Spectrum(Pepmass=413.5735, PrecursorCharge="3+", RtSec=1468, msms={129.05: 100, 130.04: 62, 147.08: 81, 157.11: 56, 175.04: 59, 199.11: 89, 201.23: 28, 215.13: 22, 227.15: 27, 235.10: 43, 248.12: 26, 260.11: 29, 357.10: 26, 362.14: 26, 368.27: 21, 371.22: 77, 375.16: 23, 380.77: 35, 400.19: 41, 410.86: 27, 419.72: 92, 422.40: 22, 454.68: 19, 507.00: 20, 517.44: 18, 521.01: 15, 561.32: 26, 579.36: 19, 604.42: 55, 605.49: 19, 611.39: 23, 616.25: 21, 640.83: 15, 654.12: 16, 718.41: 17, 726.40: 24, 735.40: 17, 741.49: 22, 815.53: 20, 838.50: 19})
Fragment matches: 147.08 y1; 260.11 y2; 517.44 y5; 604.42 y6; 741.49 y7; 371.22 y7^2; 248.12 y7^3; 838.50 y8; 419.72 y8^2; 507.00 y10^2; 227.15 b2; 129.05 y1-H2O; 410.86 y8-H2O^2; 199.11 a2; 362.14 b7^2 or y7-H2O^2; 605.49 y6 isotope
Top candidate: LLSSPHSASVLK, secure, 99%
Molecular formula: C55H95N15O17
Share of listed intensity explained: 52%
Backbone bonds with an ion: 7 of 11
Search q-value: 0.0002
Source protein: Neuronal PAS domain-containing protein 3 (Npas3, Q9QZQ0)
Protein's organism: Mus musculus
Observed mass: 1237.699 Da
Order taken from the database: A8-V10

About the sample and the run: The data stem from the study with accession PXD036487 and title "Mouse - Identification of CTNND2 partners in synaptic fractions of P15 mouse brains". Taxonomy: Mus musculus. The sample: strain: Swiss; material: brain synaptic membrane fraction; time: postnatal day 15. The protein sample was treated with trypsin for digestion. Fragmentation by HCD; spectra measured on Orbitrap Fusion. MS2 resolution: low (0.5 m/z tolerance).